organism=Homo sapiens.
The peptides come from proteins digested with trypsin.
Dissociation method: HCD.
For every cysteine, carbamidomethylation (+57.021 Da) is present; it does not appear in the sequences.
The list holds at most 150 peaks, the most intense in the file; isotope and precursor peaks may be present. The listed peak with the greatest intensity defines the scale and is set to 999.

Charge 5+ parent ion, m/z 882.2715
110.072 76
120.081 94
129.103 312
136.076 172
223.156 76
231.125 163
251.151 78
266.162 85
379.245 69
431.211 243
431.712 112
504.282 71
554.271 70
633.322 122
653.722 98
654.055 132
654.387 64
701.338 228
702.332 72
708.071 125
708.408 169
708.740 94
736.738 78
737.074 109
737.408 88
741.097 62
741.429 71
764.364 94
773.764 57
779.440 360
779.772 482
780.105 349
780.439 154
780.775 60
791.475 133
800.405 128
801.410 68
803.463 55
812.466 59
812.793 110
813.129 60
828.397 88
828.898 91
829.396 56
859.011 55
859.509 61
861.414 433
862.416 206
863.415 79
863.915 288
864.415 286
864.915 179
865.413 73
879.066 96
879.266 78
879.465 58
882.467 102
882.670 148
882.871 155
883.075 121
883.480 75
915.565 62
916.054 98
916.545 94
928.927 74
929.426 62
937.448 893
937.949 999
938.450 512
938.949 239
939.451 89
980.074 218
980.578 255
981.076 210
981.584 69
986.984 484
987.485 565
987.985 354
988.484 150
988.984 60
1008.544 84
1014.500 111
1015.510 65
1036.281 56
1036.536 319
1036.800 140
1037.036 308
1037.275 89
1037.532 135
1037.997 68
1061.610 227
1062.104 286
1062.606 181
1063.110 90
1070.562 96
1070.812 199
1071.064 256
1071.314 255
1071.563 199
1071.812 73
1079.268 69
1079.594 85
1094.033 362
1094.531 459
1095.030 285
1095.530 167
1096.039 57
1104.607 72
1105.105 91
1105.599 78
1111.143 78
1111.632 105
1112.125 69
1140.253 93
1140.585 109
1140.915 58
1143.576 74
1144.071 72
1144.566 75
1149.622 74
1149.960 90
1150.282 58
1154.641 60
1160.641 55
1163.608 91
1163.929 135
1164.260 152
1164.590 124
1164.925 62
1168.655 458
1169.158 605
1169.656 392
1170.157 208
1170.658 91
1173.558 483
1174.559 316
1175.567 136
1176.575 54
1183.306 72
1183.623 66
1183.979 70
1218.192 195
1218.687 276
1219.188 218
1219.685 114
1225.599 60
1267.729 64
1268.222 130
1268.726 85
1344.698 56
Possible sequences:
1. KHIIEGLKASLERLQLEYVDVVFANRPDPNTPMEETVR: 99%
Bonds covered: 18 of 37
Stretches of unproven order: K1-H2, I4-L7, K8-Q15, N25-D28, P29-T31, E35-R38
Peak annotations:
110.072: immonium H
120.081: immonium F
136.076: immonium Y
223.156: int HI-CO
251.151: int HI
266.162: b2
379.245: b3
431.211: y7^2+
431.712: y7^2+ isotope
504.282: y4
633.322: y5
653.722: b17^3+
654.055: b17^3+ isotope
654.387: b17^3+ 2nd isotope
708.071: b18^3+
708.408: b18^3+ isotope
708.740: b18^3+ 2nd isotope
741.097: b19^3+
741.429: b19^3+ isotope
764.364: y6
779.440: b20^3+
779.772: b20^3+ isotope
780.105: b20^3+ 2nd isotope
780.439: b20^3+ 3rd isotope
791.475: b7
812.466: b21^3+
812.793: b21^3+ isotope
813.129: b21^3+ 2nd isotope
828.397: y14^2+
828.898: y14^2+ isotope
829.396: y14^2+ 2nd isotope
859.011: b15^2+
859.509: b15^2+ isotope
861.414: y7
862.416: y7 isotope
863.415: y7 2nd isotope
863.915: y15^2+
864.415: y15^2+ isotope
864.915: y15^2+ 2nd isotope
865.413: y15^2+ 3rd isotope
915.565: b16^2+
928.927: y16-NH3^2+
929.426: y16-NH3^2+ isotope
937.448: y16^2+
937.949: y16^2+ isotope
938.450: y16^2+ 2nd isotope
938.949: y16^2+ 3rd isotope
980.074: b17^2+
980.578: b17^2+ isotope
981.076: b17^2+ 2nd isotope
981.584: b17^2+ 3rd isotope
986.984: y17^2+
987.485: y17^2+ isotope
987.985: y17^2+ 2nd isotope
988.484: y17^2+ 3rd isotope
1061.610: b18^2+
1062.104: b18^2+ isotope
1062.606: b18^2+ 2nd isotope
1063.110: b18^2+ 3rd isotope
1094.033: y19^2+
1094.531: y19^2+ isotope
1095.030: y19^2+ 2nd isotope
1095.530: y19^2+ 3rd isotope
1111.143: b19^2+
1143.576: y20^2+
1144.071: y20^2+ isotope
1144.566: y20^2+ 2nd isotope
1168.655: b20^2+
1169.158: b20^2+ isotope
1169.656: b20^2+ 2nd isotope
1170.157: b20^2+ 3rd isotope
1173.558: y10
1174.559: y10 isotope
1175.567: y10 2nd isotope
1176.575: y10 3rd isotope
1218.192: b21^2+
1218.687: b21^2+ isotope
1219.188: b21^2+ 2nd isotope
1219.685: b21^2+ 3rd isotope
1267.729: b22^2+
1268.222: b22^2+ isotope
1268.726: b22^2+ 2nd isotope